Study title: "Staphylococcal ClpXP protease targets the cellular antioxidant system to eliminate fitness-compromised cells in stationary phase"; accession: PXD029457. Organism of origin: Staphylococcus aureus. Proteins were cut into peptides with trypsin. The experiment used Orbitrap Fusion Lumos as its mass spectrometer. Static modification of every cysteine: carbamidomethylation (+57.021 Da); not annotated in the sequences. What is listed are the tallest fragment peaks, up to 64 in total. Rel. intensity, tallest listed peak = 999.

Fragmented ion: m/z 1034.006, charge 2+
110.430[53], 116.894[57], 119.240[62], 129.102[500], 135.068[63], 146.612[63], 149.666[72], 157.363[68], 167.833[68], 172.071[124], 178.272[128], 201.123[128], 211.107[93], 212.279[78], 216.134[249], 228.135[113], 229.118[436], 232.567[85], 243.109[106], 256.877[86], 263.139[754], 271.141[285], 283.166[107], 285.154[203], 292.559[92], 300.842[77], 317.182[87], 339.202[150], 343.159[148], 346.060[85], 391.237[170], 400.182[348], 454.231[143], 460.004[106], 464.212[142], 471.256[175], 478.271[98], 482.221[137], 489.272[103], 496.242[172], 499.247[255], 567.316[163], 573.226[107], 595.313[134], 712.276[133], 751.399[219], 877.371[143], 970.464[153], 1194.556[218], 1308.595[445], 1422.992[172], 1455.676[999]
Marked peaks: 263.139 y(2) | 391.237 y(3) | 478.271 y(4) | 751.399 y(7) | 1194.556 y(11) | 1308.595 y(12) | 1455.676 y(13) | 229.118 b(2) | 211.107 b(2)-H2O | 496.242 b(5)-NH3 | 595.313 b(6)-NH3 | 970.464 b(9)-H2O | 201.123 a(2) | 172.071 int. NG | 216.134 int. SK | 228.135 int. LN | 271.141 int. NGV | 285.154 int. LNG | 317.182 int. TSK | 343.159 int. DLN | 400.182 int. DLNG
Possible sequences:
1) IDLNGVFNDNVDATTSKPF (prob. 0.90)
PTMs: none; Bond coverage: 8 of 18; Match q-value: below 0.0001; Precursor neutral mass: 2065.997 Da